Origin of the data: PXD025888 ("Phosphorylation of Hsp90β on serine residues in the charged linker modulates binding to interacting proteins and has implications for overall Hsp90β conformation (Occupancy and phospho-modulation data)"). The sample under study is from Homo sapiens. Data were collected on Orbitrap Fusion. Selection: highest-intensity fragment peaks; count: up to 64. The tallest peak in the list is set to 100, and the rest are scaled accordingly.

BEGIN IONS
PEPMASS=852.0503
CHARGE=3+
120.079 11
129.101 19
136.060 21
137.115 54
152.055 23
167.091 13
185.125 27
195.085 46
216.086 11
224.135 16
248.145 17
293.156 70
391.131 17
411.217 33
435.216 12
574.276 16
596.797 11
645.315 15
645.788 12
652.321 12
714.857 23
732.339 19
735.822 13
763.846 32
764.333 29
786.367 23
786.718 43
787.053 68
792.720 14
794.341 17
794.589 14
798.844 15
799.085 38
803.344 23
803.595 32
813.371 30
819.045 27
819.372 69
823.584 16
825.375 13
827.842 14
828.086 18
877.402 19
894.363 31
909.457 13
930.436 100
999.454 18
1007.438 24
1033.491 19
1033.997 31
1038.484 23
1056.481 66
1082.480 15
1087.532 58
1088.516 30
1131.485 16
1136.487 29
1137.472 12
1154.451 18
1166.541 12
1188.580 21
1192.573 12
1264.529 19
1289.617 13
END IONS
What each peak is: y1 +R(+10.01) (185.125) | y3 +PE (411.217) | y4 +Y (574.276) | y5 +A (645.315) | y6 +S (732.339) | y8 +PT (930.436) | y10 +GS(+79.97) (1154.451) | y11(2+) +K(+8.01) (645.788) | y19(2+) (1082.480) | b2 +R(+10.01)G (224.135) | b3 +S(+79.97) (391.131) | b8 (894.363) | b9 +I (1007.438) | b10 +E (1136.487) | b11 +Q (1264.529) | y9-98 (999.454) | y10-98 (1056.481) | y11-98 (1192.573) | y11-98(2+) (596.797) | y19-98(2+) (1033.491) | b3-98 (293.156) | b9-98 (909.457) | b14-98(2+) (763.846) | precursor-98(3+) (819.372) | Imm-F (120.079) | y19-98(2+) M+1 (1033.997) | b10 M+1 (1137.472)
Hits: {"R(+10.01)GS(+79.97)PTTGFIEQK(+8.01)GS(+79.97)PTSAYPER(+10.01)": "98%"}
PTMs: a heavy SILAC label on R1, phosphorylation on S3, a heavy SILAC label on K12, phosphorylation on S14 and a heavy SILAC label on R22
Chemical formula: C84[13C]18H162N20[15N]10O41P2
Bond coverage: 13 of 21
Protein match: Protein FAM83H (FAM83H, Q6ZRV2)
Residues: 890-911
Protein's organism: Homo sapiens
Observed mass: 2553.129 Da